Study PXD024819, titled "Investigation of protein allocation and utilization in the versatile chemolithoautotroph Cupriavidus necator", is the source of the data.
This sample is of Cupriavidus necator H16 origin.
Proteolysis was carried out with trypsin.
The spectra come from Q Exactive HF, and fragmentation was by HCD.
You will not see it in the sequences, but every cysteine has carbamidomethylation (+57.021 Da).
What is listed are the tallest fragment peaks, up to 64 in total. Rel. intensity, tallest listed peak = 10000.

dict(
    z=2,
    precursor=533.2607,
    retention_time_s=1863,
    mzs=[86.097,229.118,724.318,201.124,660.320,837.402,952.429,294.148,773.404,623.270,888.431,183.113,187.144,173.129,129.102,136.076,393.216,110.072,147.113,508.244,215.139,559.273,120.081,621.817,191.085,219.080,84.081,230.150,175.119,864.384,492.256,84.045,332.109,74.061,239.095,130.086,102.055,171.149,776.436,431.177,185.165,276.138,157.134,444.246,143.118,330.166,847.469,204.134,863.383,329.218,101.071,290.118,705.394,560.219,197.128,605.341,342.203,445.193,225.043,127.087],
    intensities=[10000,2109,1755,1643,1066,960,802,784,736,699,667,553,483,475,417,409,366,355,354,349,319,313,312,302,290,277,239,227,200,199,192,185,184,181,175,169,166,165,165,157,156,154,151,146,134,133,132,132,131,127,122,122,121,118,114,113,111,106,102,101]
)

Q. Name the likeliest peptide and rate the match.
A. IDITDDVM[Oxidation]K
Conf.: confident

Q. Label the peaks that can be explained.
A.
imm L/I: 86.097
b2: 229.118
y6: 724.318
a2: 201.124
y6-CH4SO: 660.320
y7: 837.402
y8: 952.429
y2: 294.148
y7-CH4SO: 773.404
y5: 623.270
y8-CH4SO: 888.431
internal IT-CO: 187.144
y1-H2O: 129.102
y3: 393.216
y1: 147.113
y4: 508.244
internal IT: 215.139
y5-CH4SO: 559.273
imm K-NH3: 84.081
y2-CH4SO: 230.150
internal TDD: 332.109
imm T: 74.061
y1-NH3: 130.086
internal TDDV: 431.177
y2-H2O: 276.138
y4-CH4SO: 444.246
internal DIT: 330.166
y3-CH4SO: 329.218
internal IT-H2O: 197.128
b3: 342.203
internal DITD: 445.193

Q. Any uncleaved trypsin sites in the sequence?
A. Missed cleavages: none.

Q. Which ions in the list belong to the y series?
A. y1, y2, y3, y4, y5, y6, y7 and y8.